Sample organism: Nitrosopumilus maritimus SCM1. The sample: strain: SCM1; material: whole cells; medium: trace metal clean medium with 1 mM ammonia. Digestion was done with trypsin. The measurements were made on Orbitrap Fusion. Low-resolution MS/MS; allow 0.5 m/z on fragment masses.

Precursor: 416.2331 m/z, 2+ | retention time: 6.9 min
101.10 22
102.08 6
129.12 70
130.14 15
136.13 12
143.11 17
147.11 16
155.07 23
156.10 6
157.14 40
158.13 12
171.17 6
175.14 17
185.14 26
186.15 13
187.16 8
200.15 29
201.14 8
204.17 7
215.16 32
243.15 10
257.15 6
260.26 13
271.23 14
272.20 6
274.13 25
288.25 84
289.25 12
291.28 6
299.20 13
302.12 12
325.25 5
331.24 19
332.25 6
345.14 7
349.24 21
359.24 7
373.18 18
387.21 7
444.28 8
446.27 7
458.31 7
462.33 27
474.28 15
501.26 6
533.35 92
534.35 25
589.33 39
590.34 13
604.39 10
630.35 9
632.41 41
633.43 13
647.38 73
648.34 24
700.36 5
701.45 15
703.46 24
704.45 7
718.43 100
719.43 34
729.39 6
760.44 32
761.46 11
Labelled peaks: y1+ +K = 147.11, y2+ +I = 260.26, y3+ +A = 331.24, y4+ +D = 446.27, y5+ +S = 533.35, y6+ +V = 632.41, y7+ +A = 703.46, y8+ +G = 760.44, b2+ +AG = 129.12, b3+ +A = 200.15, b4+ +V = 299.20, b6+ +SD = 501.26, a2+ = 101.10, a4+ = 271.23, y5+ M+1 = 534.35, y6+ M+1 = 633.43, y7+ M+1 = 704.45, y8+ M+1 = 761.46
Sequences that fit:
#1 AGAVSDAIK (99%)
Calculated monoisotopic mass: 830.4498 Da
Explained intensity: 34%
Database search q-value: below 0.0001
Measured neutral mass: 830.452 Da